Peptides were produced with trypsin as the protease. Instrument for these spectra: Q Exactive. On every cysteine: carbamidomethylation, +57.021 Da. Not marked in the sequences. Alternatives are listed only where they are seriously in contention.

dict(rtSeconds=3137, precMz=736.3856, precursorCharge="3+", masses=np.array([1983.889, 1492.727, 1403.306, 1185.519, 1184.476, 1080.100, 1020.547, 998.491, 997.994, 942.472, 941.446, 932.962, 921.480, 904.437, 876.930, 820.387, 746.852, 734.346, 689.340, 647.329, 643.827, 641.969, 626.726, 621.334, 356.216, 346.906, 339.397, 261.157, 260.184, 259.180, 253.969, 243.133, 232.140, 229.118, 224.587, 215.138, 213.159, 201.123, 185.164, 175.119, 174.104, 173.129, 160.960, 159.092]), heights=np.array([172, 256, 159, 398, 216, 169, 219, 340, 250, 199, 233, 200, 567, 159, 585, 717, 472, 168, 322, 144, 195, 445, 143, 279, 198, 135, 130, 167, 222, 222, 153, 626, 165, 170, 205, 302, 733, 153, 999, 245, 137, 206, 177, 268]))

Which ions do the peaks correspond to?
y1 175.119
y2 232.140
y5 621.334
y8 921.480
y9 1020.547
y12++ 689.340
y13++ 746.852
y14++ 820.387
y15++ 876.930
y16++ 941.446
y17++ 997.994
b2 213.159
a2 185.164
IE-CO internal 215.138
IE internal 243.133
LF internal 261.157
IIE internal 356.216
y17++ iso1 998.491

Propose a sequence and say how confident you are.
1) VIIELFDNDQVGKDEFLGR - secure, 99%

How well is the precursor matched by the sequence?
Using the theoretical m/z of 736.3829, one obtains an error of +3.6 ppm.

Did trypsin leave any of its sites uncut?
1, on the C-terminal side of K13.

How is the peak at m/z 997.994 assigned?
The ion at m/z 997.994 is y17++, corresponding to the last 17 residues (IELFDNDQVGKDEFLGR), charge 2+.

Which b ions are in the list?
b2.